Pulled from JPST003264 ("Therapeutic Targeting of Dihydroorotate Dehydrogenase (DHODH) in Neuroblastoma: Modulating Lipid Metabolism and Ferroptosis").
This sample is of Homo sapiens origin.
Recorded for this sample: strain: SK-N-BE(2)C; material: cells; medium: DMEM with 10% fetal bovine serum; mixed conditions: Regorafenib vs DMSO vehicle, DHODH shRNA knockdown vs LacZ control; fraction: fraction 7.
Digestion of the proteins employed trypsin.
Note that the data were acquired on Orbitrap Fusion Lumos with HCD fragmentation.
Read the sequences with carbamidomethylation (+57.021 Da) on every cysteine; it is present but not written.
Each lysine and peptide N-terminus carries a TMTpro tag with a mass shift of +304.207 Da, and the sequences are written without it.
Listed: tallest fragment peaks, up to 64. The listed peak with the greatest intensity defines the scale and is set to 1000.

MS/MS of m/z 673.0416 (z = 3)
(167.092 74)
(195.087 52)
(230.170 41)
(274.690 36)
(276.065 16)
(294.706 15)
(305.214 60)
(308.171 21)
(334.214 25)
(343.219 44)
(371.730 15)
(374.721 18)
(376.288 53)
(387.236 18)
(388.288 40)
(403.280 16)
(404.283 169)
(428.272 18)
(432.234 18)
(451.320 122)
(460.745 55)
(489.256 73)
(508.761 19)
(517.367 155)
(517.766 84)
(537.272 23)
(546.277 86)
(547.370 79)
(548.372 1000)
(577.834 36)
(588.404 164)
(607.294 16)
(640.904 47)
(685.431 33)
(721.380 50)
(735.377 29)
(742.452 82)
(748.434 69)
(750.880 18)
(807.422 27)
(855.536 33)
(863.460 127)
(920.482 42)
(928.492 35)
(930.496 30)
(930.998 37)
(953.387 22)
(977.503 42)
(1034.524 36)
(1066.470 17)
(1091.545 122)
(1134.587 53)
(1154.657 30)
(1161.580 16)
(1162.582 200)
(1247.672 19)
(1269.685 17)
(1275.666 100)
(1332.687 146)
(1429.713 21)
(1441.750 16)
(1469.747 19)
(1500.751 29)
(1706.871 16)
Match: VIACDGGGGALGHPK (0.99)
Mods: only the fixed ones | Molecular formula: C75[13C]14H147N21[15N]4O25S | Monoisotopic mass: 2016.1072 Da | Bond coverage: 14 of 14 | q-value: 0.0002 | Protein match: NADH dehydrogenase [ubiquinone] iron-sulfur protein 6, mitochondrial (NDUFS6, O75380) | Position in protein: 84-98 | Organism: Homo sapiens | Observed mass: 2016.103 Da | Order taken from the database: none
Fragment annotation:
451.320 y(1)
548.372 y(2)
274.690 y(2) 2+
685.431 y(3)
343.219 y(3) 2+
742.452 y(4)
371.730 y(4) 2+
855.536 y(5)
428.272 y(5) 2+
1154.657 y(10)
577.834 y(10) 2+
1269.685 y(11)
1429.713 y(12)
1500.751 y(13)
750.880 y(13) 2+
807.422 y(14) 2+
404.283 b(1)
517.367 b(2)
588.404 b(3)
748.434 b(4)
863.460 b(5)
920.482 b(6)
977.503 b(7)
1034.524 b(8)
1091.545 b(9)
1162.582 b(10)
1275.666 b(11)
1332.687 b(12)
1469.747 b(13)
735.377 b(13) 2+
376.288 a(1)
1134.587 a(10)
1247.672 a(11)
1441.750 a(13)
167.092 GH-CO internal
195.087 GH internal
276.065 CD internal
308.171 LGH internal
305.214 intact tag